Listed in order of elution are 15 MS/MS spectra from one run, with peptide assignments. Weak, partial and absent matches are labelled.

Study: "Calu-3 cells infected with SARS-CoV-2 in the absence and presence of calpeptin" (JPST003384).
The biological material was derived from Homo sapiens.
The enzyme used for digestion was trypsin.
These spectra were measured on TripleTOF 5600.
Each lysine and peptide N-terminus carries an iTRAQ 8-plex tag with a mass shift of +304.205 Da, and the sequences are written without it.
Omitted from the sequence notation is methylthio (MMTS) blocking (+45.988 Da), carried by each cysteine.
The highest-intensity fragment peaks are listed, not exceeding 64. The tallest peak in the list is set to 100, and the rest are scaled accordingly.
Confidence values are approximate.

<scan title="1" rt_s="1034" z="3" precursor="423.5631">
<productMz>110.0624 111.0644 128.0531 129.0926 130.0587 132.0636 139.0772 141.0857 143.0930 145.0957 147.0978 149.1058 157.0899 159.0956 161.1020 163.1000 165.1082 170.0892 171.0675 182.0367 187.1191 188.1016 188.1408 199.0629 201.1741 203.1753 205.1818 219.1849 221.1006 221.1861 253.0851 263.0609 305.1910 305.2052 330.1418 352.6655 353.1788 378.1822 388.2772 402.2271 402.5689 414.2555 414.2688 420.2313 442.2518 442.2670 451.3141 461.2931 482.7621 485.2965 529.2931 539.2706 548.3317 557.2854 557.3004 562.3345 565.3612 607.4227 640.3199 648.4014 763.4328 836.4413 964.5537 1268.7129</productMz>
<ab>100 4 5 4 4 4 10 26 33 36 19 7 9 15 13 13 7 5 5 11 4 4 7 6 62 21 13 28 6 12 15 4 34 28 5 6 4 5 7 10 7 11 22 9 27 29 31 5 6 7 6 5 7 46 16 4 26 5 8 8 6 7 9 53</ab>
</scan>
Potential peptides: unknown
Observed mass: 1267.667 Da

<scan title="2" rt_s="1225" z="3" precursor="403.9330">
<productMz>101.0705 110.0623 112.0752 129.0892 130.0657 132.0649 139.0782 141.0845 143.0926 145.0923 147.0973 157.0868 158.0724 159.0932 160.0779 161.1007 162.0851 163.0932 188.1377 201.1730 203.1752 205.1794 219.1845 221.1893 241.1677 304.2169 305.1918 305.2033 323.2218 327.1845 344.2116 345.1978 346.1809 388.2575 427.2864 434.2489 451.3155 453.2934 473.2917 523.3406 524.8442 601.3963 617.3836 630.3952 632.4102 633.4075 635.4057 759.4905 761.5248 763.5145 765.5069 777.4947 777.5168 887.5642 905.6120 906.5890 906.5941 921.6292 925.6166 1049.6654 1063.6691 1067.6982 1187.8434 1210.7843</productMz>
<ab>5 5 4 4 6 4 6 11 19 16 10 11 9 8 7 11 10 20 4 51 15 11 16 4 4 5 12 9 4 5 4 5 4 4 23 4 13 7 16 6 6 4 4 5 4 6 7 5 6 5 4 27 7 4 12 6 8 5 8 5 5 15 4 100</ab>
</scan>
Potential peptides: no confident match
Observed mass: 1208.777 Da

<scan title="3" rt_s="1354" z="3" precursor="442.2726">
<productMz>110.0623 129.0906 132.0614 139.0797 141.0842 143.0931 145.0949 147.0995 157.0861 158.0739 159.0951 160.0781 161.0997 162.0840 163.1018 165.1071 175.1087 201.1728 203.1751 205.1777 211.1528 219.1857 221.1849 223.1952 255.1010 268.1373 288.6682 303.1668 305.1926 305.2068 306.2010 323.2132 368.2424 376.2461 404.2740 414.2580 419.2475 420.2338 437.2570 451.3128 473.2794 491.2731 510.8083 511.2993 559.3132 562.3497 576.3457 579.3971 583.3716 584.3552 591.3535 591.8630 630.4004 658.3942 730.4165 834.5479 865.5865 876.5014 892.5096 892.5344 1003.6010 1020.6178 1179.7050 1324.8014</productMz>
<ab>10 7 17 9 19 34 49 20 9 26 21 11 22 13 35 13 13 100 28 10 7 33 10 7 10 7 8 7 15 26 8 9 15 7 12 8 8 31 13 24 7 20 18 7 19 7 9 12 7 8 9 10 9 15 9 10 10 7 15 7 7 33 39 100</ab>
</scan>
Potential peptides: not identified
Observed mass: 1323.796 Da

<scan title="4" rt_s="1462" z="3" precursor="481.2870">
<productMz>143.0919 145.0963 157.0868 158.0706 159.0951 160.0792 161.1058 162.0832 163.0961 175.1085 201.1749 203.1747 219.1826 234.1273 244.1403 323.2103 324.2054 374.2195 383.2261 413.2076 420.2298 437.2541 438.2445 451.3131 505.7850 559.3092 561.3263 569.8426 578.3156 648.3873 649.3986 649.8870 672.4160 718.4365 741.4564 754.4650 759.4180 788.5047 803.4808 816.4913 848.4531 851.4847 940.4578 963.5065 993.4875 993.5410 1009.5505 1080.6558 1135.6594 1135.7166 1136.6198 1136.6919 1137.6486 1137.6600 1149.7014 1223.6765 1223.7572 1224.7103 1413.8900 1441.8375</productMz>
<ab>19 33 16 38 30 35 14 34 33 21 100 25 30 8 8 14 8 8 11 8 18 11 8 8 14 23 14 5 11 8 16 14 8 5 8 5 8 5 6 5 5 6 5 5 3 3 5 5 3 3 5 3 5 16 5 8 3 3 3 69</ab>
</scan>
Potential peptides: unassigned
Observed mass: 1440.839 Da

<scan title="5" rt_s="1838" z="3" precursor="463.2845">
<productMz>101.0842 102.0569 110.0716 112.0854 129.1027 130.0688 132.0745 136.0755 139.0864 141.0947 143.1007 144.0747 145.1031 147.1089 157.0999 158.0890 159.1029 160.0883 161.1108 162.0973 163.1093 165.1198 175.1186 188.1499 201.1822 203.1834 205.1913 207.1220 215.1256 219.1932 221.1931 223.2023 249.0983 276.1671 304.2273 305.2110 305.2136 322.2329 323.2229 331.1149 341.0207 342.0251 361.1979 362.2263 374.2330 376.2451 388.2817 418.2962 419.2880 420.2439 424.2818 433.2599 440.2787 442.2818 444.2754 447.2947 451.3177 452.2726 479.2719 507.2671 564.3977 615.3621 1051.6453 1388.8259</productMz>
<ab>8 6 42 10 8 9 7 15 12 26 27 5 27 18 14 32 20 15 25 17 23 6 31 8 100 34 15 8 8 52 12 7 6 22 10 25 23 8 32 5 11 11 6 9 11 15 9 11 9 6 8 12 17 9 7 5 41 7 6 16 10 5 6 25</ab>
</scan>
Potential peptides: no reliable match
Observed mass: 1386.832 Da

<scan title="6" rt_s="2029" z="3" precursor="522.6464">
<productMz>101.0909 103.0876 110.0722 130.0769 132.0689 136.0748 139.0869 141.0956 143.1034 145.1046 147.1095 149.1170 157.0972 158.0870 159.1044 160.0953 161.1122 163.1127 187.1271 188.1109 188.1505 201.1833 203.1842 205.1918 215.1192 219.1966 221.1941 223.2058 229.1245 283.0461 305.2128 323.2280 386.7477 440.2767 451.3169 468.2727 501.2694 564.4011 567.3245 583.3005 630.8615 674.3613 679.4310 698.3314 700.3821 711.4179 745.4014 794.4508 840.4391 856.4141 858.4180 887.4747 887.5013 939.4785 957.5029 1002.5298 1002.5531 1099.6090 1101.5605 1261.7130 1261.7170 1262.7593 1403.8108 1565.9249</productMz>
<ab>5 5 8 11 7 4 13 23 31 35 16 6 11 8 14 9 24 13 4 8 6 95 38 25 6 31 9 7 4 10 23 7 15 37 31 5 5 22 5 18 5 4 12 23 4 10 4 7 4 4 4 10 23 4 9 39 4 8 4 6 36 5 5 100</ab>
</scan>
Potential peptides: no reliable match
Observed mass: 1564.917 Da

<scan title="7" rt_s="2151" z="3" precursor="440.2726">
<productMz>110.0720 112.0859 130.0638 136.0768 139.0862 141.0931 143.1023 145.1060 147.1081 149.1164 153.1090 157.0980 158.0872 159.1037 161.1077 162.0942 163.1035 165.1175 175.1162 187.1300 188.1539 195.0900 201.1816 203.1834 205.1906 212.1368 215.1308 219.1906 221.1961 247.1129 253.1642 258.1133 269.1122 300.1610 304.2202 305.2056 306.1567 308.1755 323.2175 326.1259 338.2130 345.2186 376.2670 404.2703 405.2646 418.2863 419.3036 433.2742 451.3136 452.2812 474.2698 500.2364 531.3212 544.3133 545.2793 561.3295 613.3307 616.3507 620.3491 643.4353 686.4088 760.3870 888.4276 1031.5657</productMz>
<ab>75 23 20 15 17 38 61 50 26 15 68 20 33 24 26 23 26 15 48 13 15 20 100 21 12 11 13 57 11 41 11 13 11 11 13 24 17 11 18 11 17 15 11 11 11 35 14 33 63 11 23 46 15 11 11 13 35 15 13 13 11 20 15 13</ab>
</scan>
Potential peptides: none found
Observed mass: 1317.796 Da

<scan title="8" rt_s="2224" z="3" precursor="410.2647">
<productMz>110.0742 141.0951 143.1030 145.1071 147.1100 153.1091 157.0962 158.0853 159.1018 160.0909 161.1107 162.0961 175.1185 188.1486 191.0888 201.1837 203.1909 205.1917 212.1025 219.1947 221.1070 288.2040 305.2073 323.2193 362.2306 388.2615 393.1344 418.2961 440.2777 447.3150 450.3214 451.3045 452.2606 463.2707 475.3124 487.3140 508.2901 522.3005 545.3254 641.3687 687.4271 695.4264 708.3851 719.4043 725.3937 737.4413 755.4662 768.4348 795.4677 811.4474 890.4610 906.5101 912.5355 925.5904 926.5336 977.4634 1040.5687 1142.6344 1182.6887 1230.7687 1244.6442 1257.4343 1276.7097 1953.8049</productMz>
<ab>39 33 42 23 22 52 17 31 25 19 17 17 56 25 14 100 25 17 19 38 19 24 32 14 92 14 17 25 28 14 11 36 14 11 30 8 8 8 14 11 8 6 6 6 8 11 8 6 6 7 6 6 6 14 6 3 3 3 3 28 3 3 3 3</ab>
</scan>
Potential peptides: unassigned
Observed mass: 1227.772 Da

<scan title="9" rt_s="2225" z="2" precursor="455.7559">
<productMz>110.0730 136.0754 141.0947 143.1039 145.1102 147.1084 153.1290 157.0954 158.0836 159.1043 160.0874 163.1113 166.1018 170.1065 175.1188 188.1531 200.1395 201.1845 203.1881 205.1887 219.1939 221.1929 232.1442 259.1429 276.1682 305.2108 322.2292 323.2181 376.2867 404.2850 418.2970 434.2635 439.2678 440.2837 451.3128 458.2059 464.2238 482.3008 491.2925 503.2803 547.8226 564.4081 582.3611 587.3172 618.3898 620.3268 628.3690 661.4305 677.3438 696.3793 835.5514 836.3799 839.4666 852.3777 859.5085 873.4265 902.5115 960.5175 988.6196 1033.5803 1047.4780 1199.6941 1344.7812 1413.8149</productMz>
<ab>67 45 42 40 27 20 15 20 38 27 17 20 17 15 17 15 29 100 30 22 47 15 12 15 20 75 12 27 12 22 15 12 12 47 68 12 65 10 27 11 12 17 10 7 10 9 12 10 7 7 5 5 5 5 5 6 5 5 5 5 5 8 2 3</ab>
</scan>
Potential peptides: none found
Observed mass: 909.497 Da

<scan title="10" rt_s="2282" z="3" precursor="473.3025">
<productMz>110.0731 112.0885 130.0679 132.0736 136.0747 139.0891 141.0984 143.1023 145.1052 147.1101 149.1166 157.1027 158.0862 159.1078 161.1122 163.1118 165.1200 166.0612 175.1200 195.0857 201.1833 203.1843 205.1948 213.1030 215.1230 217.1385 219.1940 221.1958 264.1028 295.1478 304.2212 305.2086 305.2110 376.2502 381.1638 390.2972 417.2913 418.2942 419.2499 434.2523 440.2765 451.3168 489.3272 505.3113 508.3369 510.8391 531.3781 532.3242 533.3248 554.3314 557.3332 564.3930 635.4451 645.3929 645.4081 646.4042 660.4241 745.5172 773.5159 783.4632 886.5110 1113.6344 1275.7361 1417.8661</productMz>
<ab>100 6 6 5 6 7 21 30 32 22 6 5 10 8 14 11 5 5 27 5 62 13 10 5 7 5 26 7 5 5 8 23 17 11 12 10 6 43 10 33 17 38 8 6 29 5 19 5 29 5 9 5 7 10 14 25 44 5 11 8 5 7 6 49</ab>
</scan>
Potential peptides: no reliable match
Observed mass: 1416.886 Da

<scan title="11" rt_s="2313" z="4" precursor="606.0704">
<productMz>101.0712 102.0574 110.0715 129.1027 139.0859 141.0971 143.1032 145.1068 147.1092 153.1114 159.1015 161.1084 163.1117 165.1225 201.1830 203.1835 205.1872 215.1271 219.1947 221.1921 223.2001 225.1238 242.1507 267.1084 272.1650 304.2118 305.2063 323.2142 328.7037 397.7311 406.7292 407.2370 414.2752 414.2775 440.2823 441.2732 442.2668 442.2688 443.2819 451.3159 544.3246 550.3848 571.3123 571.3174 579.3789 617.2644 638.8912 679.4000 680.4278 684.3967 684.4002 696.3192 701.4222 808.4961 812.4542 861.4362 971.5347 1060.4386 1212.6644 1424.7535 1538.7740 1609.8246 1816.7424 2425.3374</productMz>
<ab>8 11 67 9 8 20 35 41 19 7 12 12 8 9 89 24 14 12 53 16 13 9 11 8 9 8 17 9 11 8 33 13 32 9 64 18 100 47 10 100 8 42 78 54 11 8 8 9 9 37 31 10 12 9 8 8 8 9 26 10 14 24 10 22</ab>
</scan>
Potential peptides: unknown
Observed mass: 2420.252 Da

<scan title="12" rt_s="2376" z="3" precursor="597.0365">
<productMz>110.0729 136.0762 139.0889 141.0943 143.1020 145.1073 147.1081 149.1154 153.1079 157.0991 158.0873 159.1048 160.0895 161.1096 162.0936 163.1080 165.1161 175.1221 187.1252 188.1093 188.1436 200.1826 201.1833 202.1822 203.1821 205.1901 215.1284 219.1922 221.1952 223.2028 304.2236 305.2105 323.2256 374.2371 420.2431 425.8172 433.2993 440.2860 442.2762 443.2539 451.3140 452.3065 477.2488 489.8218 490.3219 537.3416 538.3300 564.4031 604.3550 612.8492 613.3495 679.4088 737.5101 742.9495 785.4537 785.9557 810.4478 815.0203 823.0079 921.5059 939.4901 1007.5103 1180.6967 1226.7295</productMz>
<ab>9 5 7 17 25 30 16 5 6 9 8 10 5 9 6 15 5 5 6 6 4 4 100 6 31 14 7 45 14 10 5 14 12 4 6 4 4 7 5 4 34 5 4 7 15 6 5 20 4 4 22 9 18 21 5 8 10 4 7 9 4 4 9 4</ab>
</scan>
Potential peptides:
  KLEMDLK [tentative, 40%]
  LKEPCLK [doubtful, 5%]
  something unlisted [tentative, 55%]
Different peptides fit this precursor.
Observed mass: 1788.088 Da
Marked peaks (top candidate): 451.3140 is y1, 613.3495 is b5²⁺, 564.4031 is y2, 737.5101 is b1, 490.3219 is b3²⁺, 305.2105 is tag ion, 921.5059 is y5-H2O, 604.3550 is b5-H2O²⁺

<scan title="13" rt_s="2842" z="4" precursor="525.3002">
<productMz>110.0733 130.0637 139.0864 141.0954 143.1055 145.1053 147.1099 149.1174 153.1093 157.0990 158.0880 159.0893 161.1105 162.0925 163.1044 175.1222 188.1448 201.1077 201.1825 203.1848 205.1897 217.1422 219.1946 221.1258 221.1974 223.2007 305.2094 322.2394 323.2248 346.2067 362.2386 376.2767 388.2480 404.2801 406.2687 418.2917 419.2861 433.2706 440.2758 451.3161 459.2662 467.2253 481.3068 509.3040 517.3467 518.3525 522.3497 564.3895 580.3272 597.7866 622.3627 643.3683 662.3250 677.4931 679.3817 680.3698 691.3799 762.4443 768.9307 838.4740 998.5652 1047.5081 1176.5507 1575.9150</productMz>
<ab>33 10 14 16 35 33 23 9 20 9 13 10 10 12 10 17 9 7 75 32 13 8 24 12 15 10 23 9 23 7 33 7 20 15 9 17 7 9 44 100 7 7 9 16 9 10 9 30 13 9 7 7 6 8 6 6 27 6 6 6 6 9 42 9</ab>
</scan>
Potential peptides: unassigned
Observed mass: 2097.172 Da

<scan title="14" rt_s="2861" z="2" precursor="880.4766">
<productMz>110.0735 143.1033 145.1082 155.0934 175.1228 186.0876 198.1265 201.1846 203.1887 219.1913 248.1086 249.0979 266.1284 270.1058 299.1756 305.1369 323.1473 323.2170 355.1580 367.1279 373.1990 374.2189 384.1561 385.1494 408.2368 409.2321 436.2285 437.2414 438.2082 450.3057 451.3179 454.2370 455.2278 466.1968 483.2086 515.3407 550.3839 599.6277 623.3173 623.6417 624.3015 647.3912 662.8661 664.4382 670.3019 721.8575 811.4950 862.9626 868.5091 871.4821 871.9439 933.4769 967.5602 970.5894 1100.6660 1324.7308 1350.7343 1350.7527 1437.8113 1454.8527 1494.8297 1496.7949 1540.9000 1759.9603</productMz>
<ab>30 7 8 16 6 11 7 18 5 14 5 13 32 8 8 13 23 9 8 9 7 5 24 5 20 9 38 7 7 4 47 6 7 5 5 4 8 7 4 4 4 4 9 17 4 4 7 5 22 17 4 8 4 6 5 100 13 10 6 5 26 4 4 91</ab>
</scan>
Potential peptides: no confident match
Observed mass: 1758.939 Da

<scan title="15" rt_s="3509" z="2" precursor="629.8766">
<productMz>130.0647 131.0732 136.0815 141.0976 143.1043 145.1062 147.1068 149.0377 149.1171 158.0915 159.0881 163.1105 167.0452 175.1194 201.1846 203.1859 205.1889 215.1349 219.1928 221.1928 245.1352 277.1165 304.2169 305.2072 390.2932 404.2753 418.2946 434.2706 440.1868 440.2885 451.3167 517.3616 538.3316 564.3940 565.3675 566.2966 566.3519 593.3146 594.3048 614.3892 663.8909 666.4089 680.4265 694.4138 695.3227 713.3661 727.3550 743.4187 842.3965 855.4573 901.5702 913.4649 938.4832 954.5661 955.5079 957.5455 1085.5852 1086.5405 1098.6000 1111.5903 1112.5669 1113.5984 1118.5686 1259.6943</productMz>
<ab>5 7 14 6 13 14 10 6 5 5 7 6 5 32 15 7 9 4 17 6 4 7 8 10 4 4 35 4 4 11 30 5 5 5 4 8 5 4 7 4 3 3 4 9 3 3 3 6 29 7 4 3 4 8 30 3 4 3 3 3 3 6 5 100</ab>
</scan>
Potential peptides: no reliable match
Observed mass: 1257.739 Da